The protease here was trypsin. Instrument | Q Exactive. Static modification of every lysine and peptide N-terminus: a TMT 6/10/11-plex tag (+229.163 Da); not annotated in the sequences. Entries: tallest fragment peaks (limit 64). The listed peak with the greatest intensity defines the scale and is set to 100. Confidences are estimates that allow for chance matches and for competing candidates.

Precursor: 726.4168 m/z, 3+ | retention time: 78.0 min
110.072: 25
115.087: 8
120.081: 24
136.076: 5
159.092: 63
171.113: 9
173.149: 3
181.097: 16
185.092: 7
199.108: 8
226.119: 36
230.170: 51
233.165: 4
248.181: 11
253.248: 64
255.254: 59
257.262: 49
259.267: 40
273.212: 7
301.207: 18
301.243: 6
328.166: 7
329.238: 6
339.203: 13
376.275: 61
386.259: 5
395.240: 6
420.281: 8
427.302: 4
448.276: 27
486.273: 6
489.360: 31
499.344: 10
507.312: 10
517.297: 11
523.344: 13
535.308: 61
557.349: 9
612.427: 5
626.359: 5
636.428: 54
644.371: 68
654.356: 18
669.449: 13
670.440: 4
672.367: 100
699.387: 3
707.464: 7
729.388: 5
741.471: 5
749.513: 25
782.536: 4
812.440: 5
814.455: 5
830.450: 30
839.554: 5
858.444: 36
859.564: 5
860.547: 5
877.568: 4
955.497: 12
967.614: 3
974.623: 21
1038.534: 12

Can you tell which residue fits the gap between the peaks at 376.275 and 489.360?
A residue mass of 113.084, that of leucine or isoleucine (L/I), matches the observed gap of 113.085.

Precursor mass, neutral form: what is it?
The m/z less the proton mass (1.00728), all multiplied by 3, is 2176.229 Da.

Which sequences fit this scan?
AFSHWPTFPQIFIK
Estimated confidence: 99%

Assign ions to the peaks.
{"b4": 672.367, "a4": 644.371, "imm. W": 159.092, "y1": 376.275, "b3": 535.308, "y3": 636.428, "intact tag": 230.170, "b5": 858.444, "int. PQ": 226.119, "y2": 489.360, "a5": 830.450, "b2": 448.276, "y4": 749.513, "imm. H": 110.072, "imm. F": 120.081, "y6": 974.623, "b4-H2O": 654.356, "b1": 301.207, "int. PT-H2O": 181.097, "int. PQI": 339.203, "b7-H2O": 1038.534, "b6": 955.497, "b3-H2O": 517.297, "a3": 507.312, "int. PT-CO": 171.113, "a2": 420.281, "int. PT": 199.108, "a1": 273.212, "int. FPQI": 486.273, "y5-NH3": 860.547, "y5": 877.568}

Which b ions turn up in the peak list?
b1, b2, b3, b4, b5 and b6.